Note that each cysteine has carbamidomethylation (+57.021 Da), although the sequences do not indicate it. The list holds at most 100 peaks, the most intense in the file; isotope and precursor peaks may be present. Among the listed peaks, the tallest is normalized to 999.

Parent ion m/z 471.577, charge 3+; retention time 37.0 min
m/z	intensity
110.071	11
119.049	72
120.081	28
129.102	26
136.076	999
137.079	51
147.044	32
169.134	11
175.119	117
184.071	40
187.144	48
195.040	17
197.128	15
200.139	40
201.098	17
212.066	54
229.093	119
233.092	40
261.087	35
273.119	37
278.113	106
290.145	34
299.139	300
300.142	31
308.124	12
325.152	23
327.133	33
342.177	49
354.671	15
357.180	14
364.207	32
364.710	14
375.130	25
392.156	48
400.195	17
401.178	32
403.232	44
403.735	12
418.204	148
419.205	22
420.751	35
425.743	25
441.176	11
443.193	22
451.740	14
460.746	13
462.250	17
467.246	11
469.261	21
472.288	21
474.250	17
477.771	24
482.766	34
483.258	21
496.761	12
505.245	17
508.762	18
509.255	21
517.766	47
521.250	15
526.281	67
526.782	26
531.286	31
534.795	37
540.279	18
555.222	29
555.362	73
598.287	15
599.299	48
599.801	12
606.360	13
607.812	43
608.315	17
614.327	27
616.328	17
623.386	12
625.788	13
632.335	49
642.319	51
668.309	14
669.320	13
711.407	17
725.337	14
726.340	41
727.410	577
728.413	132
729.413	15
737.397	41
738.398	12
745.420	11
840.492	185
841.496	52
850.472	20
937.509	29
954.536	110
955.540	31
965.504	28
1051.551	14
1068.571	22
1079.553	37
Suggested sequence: YYNNLLTIQDR [0.99]
Elemental formula: C63H97N17O20 | Matched intensity: 69% | Protein's organism: Homo sapiens | Measured neutral mass: 1411.709 Da | Order taken from the database: none
Identified fragments:
immonium Y 136.076
immonium Y M+1 137.079
y1 175.119
int NN-CO 201.098
int NN 229.093
y2-NH3 273.119
int YN 278.113
y2 290.145
a2 299.139
a2 M+1 300.142
b2 327.133
int NNL 342.177
y6-H2O(2+) 364.207
y6-H2O(2+) M+1 364.710
int YNN 392.156
y3-H2O 400.195
y3-NH3 401.178
y3 418.204
y3 M+1 419.205
y7-H2O(2+) 420.751
b3 441.176
y8-H2O(2+) 477.771
y4 531.286
y9-H2O(2+) 534.795
b4 555.222
y5-H2O 614.327
y10-H2O(2+) 616.328
y5 632.335
b5 668.309
y6-H2O 727.410
y6-H2O M+1 728.413
y6-H2O M+2 729.413
y6 745.420
y7-H2O 840.492
y7-H2O M+1 841.496
y8-H2O 954.536
y8-H2O M+1 955.540
y9-H2O 1068.571

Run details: This one is from Homo sapiens. Digestion protease: trypsin. Fragment ions were generated by HCD.